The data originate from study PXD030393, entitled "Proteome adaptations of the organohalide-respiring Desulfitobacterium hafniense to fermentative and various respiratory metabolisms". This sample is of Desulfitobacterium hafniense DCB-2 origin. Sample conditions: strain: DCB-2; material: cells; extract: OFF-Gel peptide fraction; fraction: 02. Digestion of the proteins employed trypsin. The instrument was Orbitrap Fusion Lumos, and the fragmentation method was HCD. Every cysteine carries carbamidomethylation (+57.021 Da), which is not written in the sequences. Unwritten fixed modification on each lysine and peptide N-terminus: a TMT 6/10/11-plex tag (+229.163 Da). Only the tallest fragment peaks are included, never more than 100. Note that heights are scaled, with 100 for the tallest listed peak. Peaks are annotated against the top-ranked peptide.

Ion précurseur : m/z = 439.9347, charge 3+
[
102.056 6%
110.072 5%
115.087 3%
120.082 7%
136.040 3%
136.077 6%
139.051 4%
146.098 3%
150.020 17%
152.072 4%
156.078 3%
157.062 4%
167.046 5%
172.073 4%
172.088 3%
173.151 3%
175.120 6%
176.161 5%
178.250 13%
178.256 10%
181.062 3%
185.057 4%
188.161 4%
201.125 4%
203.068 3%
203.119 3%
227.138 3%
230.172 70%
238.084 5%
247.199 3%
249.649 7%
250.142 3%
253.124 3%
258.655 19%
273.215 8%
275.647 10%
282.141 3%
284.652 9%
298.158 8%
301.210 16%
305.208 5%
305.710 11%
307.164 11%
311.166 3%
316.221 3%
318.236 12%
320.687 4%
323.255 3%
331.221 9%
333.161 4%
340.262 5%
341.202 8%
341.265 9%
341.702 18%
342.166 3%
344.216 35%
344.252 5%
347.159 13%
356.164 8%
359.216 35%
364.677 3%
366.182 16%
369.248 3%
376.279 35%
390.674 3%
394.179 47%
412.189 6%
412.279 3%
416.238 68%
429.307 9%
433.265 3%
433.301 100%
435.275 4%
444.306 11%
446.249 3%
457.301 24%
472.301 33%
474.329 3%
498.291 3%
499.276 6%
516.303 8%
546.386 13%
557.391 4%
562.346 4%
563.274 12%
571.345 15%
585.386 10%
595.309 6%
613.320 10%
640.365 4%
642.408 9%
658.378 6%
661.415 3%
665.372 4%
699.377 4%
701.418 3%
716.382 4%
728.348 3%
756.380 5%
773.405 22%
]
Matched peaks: imm E = 102.056; intact tag = 230.172; a1+ = 331.221; b1+ = 359.216; y1+ = 376.279; y2+ = 433.301; a2+ = 444.306; b2+ = 472.301; a3+ = 557.391; y3+ = 562.346; b3+ = 585.386; b4+ = 642.408; y4-H2O+ = 658.378; y5-NH3+ = 716.382
Best candidate: ELIGNEGK (confidence 0.99)
Formula: C52[13C]8H102N12[15N]2O18
Monoisotopic mass: 1316.7706 Da
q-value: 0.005
Stretches of unproven order: none